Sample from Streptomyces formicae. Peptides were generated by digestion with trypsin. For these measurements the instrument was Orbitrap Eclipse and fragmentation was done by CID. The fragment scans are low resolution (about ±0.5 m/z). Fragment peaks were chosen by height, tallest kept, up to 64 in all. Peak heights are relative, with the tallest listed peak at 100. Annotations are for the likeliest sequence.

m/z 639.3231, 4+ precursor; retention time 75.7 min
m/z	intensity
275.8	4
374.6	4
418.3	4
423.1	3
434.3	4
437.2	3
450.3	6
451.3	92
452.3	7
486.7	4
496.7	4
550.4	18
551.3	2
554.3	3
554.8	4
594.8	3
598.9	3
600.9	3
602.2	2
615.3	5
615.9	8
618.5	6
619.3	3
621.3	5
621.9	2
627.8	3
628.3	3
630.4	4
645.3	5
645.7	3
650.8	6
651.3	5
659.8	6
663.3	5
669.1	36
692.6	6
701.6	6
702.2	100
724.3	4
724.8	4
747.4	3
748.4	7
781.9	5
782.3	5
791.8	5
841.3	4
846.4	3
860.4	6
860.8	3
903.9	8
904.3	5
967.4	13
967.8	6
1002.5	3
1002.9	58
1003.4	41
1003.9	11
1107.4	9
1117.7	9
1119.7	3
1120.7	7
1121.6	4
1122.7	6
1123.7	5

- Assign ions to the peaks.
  {"y1": 451.3, "y2": 550.4, "y3": 621.3, "y8 2+": 615.3, "y9 2+": 650.8, "y11 2+": 781.9, "y13 2+": 903.9, "b3": 748.4, "b6": 1107.4, "b13 2+": 967.4, "b14 2+": 1002.9, "y1 13C": 452.3}

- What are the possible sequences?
  [TMTpro]-EWQDEDFAQEVHDAVK[TMTpro] 99%

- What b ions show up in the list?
  b3, b6, b13 and b14.

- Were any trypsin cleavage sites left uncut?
  No missed sites.

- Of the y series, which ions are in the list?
  y1, y2, y3, y8, y9, y11 and y13.

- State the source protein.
  Glucose-6-phosphate 1-dehydrogenase (zwf, A0A291Q587), residues 26 to 41.